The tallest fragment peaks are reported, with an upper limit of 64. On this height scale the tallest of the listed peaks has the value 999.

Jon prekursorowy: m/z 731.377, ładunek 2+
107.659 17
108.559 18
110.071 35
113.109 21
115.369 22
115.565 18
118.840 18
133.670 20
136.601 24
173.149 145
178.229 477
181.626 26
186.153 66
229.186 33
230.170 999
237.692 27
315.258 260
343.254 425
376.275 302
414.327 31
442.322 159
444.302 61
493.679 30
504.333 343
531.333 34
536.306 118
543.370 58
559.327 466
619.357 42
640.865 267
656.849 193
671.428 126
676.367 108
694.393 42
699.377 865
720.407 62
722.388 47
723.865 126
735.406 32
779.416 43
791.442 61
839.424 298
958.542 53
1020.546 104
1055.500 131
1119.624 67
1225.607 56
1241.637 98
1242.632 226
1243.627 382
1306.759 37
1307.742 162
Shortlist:
  [+229.1629]-LTDYGM[+15.9949]C[+57.0215]K[+229.1629], secure, 99%
PTMs: a TMT 6/10/11-plex tag on the N-terminus, oxidation on M6, carbamidomethylation on C7 and a TMT 6/10/11-plex tag on K8
Elemental formula: C57[13C]8H106N12[15N]2O19S2
Calculated mass: 1460.7409 Da
Matched intensity: 53%
Residues the ladder does not order: none
Marked peaks:
230.170 → tag ion
315.258 → a1
343.254 → b1
376.275 → y1
444.302 → b2
531.333 → a3
536.306 → y2
559.327 → b3
676.367 → y4-CH4SO
694.393 → a4
699.377 → prec-CH4SO++
722.388 → b4
779.416 → b5
839.424 → y5-CH4SO
1055.500 → y7-CH4SO

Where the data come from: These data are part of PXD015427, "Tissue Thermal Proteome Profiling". Source species: Rattus norvegicus. The protease here was trypsin. Run on Q Exactive, fragmented with HCD.